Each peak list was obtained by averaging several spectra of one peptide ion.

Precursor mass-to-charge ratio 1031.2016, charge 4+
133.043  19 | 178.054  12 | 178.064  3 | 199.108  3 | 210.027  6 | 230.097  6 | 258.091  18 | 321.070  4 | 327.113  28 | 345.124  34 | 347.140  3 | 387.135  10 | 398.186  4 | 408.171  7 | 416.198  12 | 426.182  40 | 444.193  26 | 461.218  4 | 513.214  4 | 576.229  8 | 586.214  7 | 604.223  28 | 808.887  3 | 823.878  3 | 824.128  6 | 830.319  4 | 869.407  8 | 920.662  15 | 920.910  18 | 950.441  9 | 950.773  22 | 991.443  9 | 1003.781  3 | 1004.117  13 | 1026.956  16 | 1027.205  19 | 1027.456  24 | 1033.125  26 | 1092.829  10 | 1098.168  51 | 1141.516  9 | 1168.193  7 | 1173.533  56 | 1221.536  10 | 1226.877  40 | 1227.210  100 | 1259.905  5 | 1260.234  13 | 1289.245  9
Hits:
  C(+57.02)PSVC(+57.02)PEPVSC(+57.02)PSTSC(+57.02)RPLSC(+57.02)SPGSSASAIC(+57.02)RPTC(+57.02)PR (60%)
Peak annotations: y15++ at 808.887 | y26+++ at 950.441 | y27+++ at 1003.781 | y30+++ at 1098.168 | y32+++ at 1173.533 | y33+++ at 1226.877 | y34+++ at 1259.905 | b2+ at 258.091 | b3+ at 345.124 | b4+ at 444.193 | b5+ at 604.223 | b7+ at 830.319 | b3-H2O+ at 327.113 | b4-H2O+ at 426.182 | b5-H2O+ at 586.214 | a1+ at 133.043 | a2+ at 230.097 | a4+ at 416.198 | a5+ at 576.229 | precursor-NH3++++ at 1026.956 | internal PT at 199.108 | internal SVC(+57.02) at 347.140 | internal C(+57.02)PE at 387.135 | y26+++ isotope at 950.773 | precursor-NH3++++ isotope at 1027.205 | precursor-NH3++++ 2nd isotope at 1027.456 | y33+++ isotope at 1227.210 | y34+++ isotope at 1260.234

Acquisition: Species of origin: Homo sapiens. How were the ions fragmented? By HCD.